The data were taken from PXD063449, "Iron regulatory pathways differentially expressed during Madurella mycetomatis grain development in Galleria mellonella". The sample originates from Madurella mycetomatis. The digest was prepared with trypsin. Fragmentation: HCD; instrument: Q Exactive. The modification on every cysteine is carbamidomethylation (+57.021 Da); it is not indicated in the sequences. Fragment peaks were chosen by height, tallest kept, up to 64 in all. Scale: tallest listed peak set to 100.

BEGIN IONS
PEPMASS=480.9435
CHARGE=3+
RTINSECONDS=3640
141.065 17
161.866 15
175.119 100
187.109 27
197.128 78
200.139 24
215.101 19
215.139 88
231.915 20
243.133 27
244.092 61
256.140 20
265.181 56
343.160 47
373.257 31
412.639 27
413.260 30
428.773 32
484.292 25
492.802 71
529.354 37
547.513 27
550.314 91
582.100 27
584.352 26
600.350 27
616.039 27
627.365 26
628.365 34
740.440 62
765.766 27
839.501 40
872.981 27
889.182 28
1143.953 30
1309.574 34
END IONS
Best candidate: ELVDQVLDVVRR
Estimated confidence: 0.99
Could also be: n/a
Calculated monoisotopic mass: 1439.8096 Da
Matched intensity: 61%
Precursor neutral mass: 1439.809 Da
Stretches of unproven order: E1-L2, V6-D8, V9-R11
Annotated peaks: {"y_1+": 175.119, "internal-VD-CO": 187.109, "internal-VD": 215.101, "a_2+": 215.139, "b_2+": 243.133, "internal-DQ": 244.092, "y_4++": 265.181, "internal-VDQ": 343.160, "y_3-NH3+": 413.260, "y_7++": 428.773, "y_8-NH3++": 484.292, "y_8++": 492.802, "y_4+": 529.354, "y_9++": 550.314, "y_5-NH3+": 627.365, "y_6-NH3+": 740.440, "y_7-NH3+": 839.501}